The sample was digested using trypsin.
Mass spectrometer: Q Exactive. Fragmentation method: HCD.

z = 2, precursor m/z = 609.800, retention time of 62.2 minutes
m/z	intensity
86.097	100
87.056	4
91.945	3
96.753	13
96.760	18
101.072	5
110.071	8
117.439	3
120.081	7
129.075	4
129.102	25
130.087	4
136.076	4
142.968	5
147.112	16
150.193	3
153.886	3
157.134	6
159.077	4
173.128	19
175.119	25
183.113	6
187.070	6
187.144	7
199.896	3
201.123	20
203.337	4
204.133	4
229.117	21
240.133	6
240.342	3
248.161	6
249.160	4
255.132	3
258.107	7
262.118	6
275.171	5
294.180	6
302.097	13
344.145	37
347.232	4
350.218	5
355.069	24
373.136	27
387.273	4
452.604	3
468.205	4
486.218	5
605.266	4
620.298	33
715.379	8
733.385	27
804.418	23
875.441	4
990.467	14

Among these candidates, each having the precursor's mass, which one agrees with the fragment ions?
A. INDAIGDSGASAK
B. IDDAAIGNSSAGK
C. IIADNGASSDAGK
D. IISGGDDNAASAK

B.

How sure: secure
Explained peaks:
86.097 → L/I immonium
344.145 → b_3
620.298 → y_7
733.385 → y_8
373.136 → int. DDAA
129.102 → y_1-H2O
804.418 → y_9
229.117 → b_2
201.123 → a_2
147.112 → y_1
302.097 → int. DDA
258.107 → int. DAA
187.070 → int. DA
486.218 → b_5
275.171 → y_3
204.133 → y_2
130.087 → y_1-NH3
159.077 → int. SA
468.205 → b_5-H2O
87.056 → N immonium